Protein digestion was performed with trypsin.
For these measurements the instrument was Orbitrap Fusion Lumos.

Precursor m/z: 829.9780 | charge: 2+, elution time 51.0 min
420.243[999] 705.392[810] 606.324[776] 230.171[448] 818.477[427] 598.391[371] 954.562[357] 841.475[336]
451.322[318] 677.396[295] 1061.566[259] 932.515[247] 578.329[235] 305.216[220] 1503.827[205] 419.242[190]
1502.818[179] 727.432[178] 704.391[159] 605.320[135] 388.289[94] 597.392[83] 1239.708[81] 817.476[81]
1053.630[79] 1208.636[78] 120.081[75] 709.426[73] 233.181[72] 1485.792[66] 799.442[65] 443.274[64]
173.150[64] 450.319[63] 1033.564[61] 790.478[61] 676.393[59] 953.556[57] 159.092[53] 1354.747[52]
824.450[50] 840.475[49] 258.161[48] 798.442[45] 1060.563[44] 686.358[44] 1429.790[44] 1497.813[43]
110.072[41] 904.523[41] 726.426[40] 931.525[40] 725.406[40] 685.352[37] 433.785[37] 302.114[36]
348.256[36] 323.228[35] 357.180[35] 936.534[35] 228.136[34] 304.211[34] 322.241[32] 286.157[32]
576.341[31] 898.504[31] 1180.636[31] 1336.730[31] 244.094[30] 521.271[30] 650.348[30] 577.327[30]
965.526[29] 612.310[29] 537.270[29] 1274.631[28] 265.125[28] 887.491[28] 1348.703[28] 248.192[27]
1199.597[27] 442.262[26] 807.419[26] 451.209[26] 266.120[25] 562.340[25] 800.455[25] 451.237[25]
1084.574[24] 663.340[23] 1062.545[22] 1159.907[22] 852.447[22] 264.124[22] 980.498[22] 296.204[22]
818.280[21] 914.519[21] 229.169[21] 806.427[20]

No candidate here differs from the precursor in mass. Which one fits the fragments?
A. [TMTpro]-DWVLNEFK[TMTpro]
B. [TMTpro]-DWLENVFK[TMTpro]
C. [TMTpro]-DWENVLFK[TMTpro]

A, sequence [TMTpro]-DWVLNEFK[TMTpro]. Matches among the b and y ions: 14 for A, 8 for B and 8 for C.

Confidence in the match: 0.99
Annotated peaks:
imm(F)	120.081
imm(W)	159.092
int. LN	228.136
int. NE	244.094
int. WV-CO	258.161
int. WV	286.157
whole tag	305.216
int. LNE	357.180
b1	420.243
y1	451.322
a2	578.329
y2	598.391
b2	606.324
a3	677.396
b3	705.392
y3-H2O	709.426
y3	727.432
a4	790.478
b4	818.477
y4-NH3	824.450
y4	841.475
a5	904.523
b5	932.515
y5	954.562
a6	1033.564
y6	1053.630
b6	1061.566
a7	1180.636
b7	1208.636
y7	1239.708